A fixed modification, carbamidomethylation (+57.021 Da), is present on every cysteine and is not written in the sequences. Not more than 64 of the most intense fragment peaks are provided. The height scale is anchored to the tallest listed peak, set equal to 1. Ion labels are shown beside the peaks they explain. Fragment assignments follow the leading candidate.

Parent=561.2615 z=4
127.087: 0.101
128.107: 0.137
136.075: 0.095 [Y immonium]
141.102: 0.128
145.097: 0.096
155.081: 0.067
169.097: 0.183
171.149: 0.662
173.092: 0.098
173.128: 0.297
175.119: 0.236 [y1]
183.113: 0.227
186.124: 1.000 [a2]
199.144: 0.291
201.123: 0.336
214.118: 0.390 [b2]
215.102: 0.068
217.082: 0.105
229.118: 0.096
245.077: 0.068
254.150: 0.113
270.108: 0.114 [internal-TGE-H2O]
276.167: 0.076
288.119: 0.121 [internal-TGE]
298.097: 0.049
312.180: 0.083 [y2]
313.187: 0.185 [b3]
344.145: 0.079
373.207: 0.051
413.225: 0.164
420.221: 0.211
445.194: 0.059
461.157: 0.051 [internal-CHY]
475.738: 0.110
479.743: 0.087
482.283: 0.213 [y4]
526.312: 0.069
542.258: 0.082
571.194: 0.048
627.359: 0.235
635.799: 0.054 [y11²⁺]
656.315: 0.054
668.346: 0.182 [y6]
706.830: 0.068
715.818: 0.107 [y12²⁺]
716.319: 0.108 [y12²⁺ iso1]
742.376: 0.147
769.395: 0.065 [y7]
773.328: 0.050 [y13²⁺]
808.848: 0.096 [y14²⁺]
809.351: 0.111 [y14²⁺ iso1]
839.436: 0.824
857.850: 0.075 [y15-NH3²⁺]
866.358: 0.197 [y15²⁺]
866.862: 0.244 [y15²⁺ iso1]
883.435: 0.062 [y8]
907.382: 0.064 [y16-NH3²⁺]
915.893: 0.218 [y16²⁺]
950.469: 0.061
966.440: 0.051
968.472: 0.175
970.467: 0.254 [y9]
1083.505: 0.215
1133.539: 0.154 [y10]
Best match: NVVVVDADCHYSNTGEGLHR
Match confidence: 99%
Molecular formula: C93H144N30O33S
Calculated monoisotopic mass: 2241.0233 Da
Error: -2.8 ppm
Protein match: Aminopeptidase N (pepN, A0A045JNU4)
Location: 96-115
Taxon: Mycobacterium tuberculosis
Observed mass: 2241.017 Da

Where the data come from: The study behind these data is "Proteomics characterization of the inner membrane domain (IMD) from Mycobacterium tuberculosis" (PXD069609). Taxon: Mycobacterium tuberculosis TBR27. Membrane fractions pelleted, SDS-PAGE short run, in-gel trypsin digestion; nanoLC on C18 column, 150 min gradient, Q Exactive DDA, HCD. The sample: material: inner membrane domain fraction; medium: Middlebrook 7H9 with OADC. Cleaved with trypsin. Instrument for these spectra: Q Exactive.